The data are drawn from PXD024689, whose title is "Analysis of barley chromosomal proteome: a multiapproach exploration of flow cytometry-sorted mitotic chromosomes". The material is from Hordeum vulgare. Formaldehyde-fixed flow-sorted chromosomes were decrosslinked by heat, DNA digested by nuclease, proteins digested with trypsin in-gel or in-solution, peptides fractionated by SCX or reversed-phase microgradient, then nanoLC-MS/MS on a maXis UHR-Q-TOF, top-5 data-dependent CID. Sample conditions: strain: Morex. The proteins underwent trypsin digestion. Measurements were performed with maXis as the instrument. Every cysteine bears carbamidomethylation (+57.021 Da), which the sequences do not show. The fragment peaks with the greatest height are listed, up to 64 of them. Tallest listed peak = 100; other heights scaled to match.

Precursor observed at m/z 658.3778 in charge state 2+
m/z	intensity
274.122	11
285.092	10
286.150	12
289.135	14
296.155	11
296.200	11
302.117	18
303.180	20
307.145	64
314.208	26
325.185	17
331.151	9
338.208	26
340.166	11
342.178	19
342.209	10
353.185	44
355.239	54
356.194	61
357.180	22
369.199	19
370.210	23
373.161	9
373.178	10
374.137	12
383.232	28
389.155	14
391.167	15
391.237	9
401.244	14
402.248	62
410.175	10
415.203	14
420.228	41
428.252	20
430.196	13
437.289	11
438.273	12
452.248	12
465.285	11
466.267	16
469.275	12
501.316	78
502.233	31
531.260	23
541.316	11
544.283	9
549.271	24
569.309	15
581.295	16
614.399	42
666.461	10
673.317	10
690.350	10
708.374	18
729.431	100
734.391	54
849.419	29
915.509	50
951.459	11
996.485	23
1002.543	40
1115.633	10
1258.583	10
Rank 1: SILSWDIVVQR
Probability correct: 99%
Could also be: nothing close
Modified residues: none
Theoretical neutral mass: 1314.7296 Da
Mass error: +8.7 ppm
Intensity explained: 37%
Bonds covered: 8 of 10
Measured neutral mass: 1314.741 Da
Assigned peaks: y2-17 at 286.150, b3-18 at 296.200, y2 at 303.180, b3 at 314.208, b4-18 at 383.232, b4 at 401.244, y3 at 402.248, internal WDI at 415.203, y4 at 501.316, internal LSWD at 502.233, b5-18 at 569.309, y5 at 614.399, y6 at 729.431, y7 at 915.509, y8 at 1002.543, y9 at 1115.633